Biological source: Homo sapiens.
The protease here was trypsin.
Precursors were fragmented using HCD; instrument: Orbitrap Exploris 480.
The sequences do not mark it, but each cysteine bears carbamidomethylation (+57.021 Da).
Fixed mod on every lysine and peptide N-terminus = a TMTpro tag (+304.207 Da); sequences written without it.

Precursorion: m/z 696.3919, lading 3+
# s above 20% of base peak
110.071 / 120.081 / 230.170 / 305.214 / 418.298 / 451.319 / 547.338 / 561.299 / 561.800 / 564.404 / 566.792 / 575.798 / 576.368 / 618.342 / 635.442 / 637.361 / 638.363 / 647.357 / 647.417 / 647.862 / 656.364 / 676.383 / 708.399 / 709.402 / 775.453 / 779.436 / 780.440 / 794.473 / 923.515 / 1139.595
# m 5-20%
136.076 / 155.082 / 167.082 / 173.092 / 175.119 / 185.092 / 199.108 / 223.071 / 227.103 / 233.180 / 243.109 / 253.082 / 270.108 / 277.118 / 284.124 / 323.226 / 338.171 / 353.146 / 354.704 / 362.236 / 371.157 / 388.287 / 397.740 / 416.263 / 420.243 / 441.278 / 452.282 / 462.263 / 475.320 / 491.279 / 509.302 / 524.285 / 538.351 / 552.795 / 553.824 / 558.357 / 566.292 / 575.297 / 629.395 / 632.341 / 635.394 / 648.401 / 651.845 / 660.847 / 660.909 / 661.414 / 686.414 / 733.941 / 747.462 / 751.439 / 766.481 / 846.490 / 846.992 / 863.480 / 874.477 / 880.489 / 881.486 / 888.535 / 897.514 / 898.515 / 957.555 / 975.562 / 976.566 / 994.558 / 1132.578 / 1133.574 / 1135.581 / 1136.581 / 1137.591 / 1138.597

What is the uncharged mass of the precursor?
The value is 2086.154 Da, the product of (m/z − 1.00728) and 3.

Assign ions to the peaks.
y1 +K at 451.319, y2 +I at 564.404, y3 +A at 635.442, y9^2 at 647.357, b1 +G at 362.236, b2 +L at 475.320, b3 +T at 576.368, b5 +AF at 794.473, b6 +E at 923.515, b7 +A at 994.558, b3-H2O at 558.357, b4-H2O at 629.395, a5 at 766.481, imm F at 120.081, intact tag at 305.214, y9^2 isotope at 647.862

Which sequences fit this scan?
* GLTAFEATDNQAIK (0.99)

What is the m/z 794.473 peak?
Ion b5 is the peak at m/z 794.473: the first 5 residues (GLTAF), charge 1+.